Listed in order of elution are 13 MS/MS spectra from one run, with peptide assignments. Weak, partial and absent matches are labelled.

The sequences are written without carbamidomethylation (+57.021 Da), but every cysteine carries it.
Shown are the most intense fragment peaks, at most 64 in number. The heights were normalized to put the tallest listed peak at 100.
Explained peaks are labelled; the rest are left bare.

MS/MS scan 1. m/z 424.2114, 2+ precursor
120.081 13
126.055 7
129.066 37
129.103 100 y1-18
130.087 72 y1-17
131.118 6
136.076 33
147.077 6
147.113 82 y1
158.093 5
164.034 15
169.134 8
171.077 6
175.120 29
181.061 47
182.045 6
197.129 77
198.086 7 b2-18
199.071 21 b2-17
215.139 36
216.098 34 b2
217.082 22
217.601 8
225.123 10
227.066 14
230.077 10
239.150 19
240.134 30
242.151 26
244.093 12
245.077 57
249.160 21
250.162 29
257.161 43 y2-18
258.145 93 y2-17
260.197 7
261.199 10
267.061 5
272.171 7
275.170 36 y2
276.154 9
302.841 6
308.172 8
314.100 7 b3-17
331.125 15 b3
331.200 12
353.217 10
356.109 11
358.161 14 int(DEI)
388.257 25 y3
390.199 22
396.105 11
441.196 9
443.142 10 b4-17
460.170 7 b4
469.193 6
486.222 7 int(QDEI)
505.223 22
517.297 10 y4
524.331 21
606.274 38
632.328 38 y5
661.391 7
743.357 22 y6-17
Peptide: SQDEIQK
Posterior probability: 50%
Also possible: SQDELQK (50%)

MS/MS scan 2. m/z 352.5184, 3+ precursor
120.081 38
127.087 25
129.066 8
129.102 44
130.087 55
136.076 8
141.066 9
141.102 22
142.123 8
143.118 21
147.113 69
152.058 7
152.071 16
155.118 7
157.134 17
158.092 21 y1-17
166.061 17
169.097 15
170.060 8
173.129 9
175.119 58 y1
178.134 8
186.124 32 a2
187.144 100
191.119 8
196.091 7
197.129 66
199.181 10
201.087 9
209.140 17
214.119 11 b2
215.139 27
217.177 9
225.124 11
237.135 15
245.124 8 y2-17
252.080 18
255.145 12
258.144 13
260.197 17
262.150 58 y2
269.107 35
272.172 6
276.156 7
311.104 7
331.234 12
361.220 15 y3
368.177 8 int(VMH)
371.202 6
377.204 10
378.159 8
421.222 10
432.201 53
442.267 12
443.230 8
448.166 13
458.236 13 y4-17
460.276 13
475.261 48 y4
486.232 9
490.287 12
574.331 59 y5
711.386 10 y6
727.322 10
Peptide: NVMHVNVSR
Posterior probability: 99%
Modified residues: none; Cleavages seen: 7 of 8; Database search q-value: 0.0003; Species: Proteus mirabilis; Order not fixed by the main ion series: N1-V2

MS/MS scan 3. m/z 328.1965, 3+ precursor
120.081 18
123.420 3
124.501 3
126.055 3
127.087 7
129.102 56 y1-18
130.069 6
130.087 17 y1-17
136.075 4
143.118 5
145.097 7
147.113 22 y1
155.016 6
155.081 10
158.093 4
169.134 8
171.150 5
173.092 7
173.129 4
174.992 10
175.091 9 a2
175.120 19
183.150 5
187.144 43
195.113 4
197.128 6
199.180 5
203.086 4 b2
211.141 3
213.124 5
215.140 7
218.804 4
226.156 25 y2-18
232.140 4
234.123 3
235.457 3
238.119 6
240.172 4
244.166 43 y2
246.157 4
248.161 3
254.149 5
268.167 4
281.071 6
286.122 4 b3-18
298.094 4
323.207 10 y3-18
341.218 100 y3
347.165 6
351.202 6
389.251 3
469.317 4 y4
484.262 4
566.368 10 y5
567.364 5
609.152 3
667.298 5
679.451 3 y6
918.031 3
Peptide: MATLPKPPK
Posterior probability: 99%
Modified residues: none; Cleavages seen: 7 of 8; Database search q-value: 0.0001; Species: Proteus mirabilis; Order not fixed by the main ion series: M1-A2

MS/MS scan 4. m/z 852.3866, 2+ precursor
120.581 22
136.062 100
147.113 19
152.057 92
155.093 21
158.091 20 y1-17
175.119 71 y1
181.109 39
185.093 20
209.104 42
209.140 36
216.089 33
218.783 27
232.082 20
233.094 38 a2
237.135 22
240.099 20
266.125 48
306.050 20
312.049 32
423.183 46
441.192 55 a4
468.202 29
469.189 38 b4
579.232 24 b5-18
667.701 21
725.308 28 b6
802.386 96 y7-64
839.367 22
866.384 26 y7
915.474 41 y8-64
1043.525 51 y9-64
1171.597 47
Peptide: EMAHQQIGMEM[Oxidation]LNR
Posterior probability: 45%
Also possible: EMAHQQIGM[Oxidation]EMLNR (45%)
Species: Proteus mirabilis

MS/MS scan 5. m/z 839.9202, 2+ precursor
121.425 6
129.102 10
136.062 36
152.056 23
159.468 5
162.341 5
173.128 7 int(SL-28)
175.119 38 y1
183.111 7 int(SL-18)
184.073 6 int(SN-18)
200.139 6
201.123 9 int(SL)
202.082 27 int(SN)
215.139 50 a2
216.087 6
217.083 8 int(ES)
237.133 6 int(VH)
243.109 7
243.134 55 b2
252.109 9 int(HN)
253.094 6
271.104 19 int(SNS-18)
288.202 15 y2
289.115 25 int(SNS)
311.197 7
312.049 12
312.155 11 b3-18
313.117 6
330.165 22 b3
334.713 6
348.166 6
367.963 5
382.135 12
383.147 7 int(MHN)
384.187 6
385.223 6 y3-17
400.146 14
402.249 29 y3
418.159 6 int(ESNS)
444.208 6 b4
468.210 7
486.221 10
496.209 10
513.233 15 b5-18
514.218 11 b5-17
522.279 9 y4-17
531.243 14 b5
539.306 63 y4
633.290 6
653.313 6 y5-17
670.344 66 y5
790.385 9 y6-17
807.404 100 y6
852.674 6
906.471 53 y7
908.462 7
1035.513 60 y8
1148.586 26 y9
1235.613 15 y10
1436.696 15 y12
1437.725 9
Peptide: IESNSLEVHMHNLR
Posterior probability: 99%
Modified residues: none; Cleavages seen: 12 of 13; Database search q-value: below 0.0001; Order not fixed by the main ion series: I1-E2

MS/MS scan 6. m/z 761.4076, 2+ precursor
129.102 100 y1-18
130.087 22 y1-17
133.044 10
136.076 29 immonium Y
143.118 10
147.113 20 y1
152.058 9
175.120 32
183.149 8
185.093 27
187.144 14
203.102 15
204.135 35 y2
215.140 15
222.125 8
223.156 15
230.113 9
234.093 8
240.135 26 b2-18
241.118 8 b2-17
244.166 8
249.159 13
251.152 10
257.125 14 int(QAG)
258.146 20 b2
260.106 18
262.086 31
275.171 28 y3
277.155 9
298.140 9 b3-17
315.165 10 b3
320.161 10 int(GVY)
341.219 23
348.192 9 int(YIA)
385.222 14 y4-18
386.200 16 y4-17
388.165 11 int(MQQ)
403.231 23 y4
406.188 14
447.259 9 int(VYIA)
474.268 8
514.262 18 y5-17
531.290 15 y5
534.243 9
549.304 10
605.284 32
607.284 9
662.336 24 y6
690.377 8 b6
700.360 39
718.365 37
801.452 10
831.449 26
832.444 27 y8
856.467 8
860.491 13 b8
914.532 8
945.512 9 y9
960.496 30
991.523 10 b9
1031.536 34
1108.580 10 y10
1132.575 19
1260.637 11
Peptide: KEGVYIAVMQQAGK
Posterior probability: 99%
Modified residues: none; Cleavages seen: 11 of 13; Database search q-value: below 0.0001; Species: Proteus mirabilis; Order not fixed by the main ion series: K1-E2, A7-V8

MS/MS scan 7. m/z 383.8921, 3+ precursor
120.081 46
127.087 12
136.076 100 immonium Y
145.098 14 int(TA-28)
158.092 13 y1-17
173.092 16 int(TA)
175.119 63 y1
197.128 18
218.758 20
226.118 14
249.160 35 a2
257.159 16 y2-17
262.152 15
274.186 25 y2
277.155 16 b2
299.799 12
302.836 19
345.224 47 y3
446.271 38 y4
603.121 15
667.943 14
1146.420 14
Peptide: LYLTAAATAVR
Posterior probability: 99%
Modified residues: none; Cleavages seen: 5 of 10; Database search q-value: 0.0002; Species: Proteus mirabilis; Order not fixed by the main ion series: L1-Y2, L3-A7

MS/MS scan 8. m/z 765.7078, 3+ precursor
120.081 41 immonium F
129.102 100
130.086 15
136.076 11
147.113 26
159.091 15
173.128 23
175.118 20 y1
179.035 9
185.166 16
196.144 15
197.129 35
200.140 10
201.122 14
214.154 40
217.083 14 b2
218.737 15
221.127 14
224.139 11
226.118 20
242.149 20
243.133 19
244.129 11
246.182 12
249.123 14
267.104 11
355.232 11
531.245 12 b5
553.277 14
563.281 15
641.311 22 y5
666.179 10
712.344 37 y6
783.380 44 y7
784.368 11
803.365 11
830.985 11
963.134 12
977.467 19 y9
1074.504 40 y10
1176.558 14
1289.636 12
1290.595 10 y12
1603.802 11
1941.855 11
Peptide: TDKGEITFLDTPGHAAFTSMR
Posterior probability: 90%
Modified residues: none; Cleavages seen: 9 of 20; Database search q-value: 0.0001; Species: Proteus mirabilis; Order not fixed by the main ion series: T1-D2, K3-E5, I6-L9, D10-T11, G13-H14, F17-M20

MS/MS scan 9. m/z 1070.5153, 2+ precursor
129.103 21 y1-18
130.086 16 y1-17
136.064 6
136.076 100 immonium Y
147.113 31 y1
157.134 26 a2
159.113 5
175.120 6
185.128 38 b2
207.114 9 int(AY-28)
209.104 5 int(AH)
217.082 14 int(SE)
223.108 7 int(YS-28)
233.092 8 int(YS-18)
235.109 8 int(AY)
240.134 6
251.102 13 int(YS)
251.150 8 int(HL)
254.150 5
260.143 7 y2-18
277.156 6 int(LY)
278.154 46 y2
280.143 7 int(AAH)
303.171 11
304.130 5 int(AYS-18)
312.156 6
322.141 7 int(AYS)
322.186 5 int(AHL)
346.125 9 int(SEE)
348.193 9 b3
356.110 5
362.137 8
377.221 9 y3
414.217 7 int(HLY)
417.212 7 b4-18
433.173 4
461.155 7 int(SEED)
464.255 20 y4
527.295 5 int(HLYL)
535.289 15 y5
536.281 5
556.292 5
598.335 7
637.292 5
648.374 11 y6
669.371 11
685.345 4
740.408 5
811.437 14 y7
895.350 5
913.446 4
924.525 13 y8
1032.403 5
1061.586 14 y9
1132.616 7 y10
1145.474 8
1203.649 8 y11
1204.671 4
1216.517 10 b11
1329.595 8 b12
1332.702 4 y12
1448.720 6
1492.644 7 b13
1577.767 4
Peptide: IAYSEEDEAAHLYLASVMK
Posterior probability: 99%
Modified residues: none; Cleavages seen: 14 of 18; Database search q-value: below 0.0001; Species: Proteus mirabilis; Order not fixed by the main ion series: I1-A2, S4-D7

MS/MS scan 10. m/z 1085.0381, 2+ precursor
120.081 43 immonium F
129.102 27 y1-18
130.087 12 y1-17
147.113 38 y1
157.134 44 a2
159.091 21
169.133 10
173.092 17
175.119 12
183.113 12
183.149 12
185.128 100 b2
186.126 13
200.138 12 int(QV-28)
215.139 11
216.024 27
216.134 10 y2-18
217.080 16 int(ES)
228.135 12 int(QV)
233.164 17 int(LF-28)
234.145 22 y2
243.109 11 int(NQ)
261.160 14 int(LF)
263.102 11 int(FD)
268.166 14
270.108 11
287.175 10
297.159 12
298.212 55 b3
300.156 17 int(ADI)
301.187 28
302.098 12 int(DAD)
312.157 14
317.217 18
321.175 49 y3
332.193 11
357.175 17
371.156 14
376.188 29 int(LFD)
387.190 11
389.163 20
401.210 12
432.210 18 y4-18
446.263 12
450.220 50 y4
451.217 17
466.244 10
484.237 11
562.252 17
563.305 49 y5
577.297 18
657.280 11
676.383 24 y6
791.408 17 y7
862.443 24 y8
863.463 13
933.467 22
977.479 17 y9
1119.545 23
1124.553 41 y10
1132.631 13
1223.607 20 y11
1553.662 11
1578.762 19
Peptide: LALFDGSNQVFDADIIESSK
Posterior probability: 99%
Modified residues: none; Cleavages seen: 13 of 19; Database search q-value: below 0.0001; Species: Proteus mirabilis; Order not fixed by the main ion series: L1-A2, F4-Q9

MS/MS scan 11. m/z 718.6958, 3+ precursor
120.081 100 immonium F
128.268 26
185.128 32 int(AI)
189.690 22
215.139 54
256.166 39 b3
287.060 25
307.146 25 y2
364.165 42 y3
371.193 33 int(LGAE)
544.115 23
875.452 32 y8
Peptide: AAILGAESFGFGTGPMVALGCK
Posterior probability: 60%

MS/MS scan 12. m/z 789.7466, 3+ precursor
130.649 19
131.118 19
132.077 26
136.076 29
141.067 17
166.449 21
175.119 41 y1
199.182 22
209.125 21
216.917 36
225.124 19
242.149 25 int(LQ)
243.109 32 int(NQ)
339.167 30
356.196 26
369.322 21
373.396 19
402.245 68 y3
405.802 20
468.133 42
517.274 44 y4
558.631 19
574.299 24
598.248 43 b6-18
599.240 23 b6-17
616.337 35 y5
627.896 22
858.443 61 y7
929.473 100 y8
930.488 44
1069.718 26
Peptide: IDNDGTILQLNQLANQVDNLR
Posterior probability: 90%
Modified residues: none; Cleavages seen: 6 of 20; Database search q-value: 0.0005; Species: Proteus mirabilis; Order not fixed by the main ion series: I1-L13, N15-Q16, N19-L20

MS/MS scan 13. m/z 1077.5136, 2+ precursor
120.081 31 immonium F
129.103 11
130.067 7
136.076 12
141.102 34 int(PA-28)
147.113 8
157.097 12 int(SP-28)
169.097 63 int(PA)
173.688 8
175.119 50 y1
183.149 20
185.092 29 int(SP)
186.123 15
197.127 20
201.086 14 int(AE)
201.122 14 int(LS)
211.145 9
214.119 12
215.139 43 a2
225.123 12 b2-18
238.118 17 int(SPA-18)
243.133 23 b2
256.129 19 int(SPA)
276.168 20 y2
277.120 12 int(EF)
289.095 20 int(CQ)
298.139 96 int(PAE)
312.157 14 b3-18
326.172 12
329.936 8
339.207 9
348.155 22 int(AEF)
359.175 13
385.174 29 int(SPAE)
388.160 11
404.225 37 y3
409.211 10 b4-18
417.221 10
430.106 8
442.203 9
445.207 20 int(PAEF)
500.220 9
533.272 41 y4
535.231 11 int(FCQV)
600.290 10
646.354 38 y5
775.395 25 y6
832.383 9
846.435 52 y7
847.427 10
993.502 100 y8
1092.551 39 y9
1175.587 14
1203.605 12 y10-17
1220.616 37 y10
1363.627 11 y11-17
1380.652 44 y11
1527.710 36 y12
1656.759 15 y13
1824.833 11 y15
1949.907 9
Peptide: ELSPAEFCQVFAEIEQTR
Posterior probability: 99%
Modified residues: only the fixed ones; Cleavages seen: 15 of 17; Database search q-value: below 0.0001; Species: Proteus mirabilis; Order not fixed by the main ion series: E1-L2, P4-A5

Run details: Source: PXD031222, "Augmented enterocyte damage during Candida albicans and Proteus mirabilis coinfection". The study's record names Candida albicans and Proteus mirabilis HI4320. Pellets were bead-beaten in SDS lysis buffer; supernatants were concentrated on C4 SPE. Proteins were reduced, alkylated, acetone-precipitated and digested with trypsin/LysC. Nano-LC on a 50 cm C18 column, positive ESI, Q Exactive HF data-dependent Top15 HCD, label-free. The sample: strain: HI4320; medium: KBM cell culture medium; treatment: none (unconditioned medium); time: 5 h. Proteolytic enzyme: trypsin. Note that the instrument was Q Exactive HF.